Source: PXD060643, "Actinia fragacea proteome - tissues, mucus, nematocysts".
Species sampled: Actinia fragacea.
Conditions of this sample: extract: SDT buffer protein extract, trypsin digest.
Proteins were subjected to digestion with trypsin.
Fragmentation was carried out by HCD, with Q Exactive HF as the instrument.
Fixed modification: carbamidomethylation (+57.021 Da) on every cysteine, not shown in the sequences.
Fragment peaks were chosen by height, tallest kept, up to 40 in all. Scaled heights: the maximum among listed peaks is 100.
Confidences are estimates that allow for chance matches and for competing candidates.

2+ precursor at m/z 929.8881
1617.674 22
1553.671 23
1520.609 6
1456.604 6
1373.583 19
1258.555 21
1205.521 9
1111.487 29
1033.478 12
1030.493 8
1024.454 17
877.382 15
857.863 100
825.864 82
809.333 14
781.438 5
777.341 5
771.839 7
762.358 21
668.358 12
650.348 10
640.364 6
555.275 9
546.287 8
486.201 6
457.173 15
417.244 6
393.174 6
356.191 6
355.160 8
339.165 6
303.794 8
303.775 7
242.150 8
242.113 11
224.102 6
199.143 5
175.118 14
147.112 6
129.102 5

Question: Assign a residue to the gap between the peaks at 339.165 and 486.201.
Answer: Peak-to-peak difference 147.036; matches methionine (M) with oxidation, residue mass 147.035.

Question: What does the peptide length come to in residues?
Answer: Peptide length = 16 residues.

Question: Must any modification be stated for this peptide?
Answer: Yes, it carries oxidation on M5.

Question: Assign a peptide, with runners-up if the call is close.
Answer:
#1 SGPPM[Oxidation]DFSFDSEELER: 90%
#2 SGPP[Oxidation]MDFSFDSEELER: 5%

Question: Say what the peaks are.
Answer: 175.118 = y1; 224.102 = b3-H2O; 242.113 = b3; 339.165 = b4; 417.244 = y3; 457.173 = internal PPM[Oxidation]D; 486.201 = b5; 546.287 = y4; 762.358 = y6; 777.341 = y13-CH4SO++; 809.333 = y13++; 825.864 = y14-CH4SO++; 857.863 = y14++; 877.382 = y7; 1024.454 = y8; 1111.487 = y9; 1258.555 = y10; 1373.583 = y11; 1520.609 = y12; 1553.671 = y13-CH4SO; 1617.674 = y13

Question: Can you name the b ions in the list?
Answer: b3, b4 and b5.

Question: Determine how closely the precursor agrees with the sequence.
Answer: The calculated m/z equals 929.8936; accordingly, the error equals -5.9 ppm.